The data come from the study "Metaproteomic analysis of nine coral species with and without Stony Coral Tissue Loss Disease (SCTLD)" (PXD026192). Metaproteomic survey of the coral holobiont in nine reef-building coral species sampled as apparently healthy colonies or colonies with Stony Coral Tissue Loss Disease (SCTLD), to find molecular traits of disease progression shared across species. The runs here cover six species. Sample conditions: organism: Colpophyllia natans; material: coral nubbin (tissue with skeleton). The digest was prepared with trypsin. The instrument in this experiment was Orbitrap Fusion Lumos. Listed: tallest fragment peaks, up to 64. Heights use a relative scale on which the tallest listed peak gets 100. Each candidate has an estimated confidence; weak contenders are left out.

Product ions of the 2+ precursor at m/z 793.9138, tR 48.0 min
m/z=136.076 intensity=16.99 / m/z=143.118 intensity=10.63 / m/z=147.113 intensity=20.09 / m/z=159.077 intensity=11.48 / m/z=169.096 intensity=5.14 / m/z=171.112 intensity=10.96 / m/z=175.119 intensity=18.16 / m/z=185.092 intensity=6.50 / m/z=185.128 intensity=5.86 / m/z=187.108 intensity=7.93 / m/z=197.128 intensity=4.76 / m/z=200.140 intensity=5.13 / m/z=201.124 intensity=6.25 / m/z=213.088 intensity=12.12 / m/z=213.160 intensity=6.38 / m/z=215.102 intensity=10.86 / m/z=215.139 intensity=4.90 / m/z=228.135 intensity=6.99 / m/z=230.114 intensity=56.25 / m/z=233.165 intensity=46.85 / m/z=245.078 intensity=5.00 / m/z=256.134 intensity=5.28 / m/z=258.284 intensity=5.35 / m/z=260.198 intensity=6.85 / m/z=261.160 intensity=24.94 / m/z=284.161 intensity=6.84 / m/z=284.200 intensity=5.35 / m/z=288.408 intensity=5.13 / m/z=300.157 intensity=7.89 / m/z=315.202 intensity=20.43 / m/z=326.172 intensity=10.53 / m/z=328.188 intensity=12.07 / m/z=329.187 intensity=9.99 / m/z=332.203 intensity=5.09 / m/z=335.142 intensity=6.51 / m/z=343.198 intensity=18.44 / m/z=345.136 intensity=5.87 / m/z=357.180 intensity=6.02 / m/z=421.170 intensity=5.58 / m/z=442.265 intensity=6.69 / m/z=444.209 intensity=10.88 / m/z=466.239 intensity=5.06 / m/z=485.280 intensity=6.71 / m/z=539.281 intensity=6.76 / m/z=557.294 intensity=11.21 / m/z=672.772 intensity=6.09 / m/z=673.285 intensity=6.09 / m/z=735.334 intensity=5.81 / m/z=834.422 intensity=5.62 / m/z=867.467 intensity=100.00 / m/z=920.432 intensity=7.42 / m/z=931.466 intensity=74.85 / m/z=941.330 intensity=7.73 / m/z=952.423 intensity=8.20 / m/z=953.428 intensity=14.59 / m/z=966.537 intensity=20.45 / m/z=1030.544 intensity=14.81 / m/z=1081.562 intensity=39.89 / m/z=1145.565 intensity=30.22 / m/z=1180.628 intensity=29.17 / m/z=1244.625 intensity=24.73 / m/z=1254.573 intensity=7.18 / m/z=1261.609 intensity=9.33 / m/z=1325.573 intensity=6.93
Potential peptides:
* TGAIVDVPVGQ(deam)GM(ox)LGR: highly likely, 90%
Elemental formula: C67H115N19O23S; Calculated monoisotopic mass: 1585.8134 Da; Backbone bonds with an ion: 9 of 15; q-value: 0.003; Measured neutral mass: 1585.813 Da
Peaks accounted for: y1 (175.119), y7 (735.334), y8 (834.422), y9 (931.466), y9++ (466.239), y10 (1030.544), y11 (1145.565), y12 (1244.625), b2 (159.077), b3 (230.114), b4 (343.198), b5 (442.265), b6 (557.294), y5-CH4SO (485.280), y9-CH4SO (867.467), y10-CH4SO (966.537), y11-CH4SO (1081.562), y12-CH4SO (1180.628), b6-H2O (539.281), a4 (315.202), internal-IVD (328.188)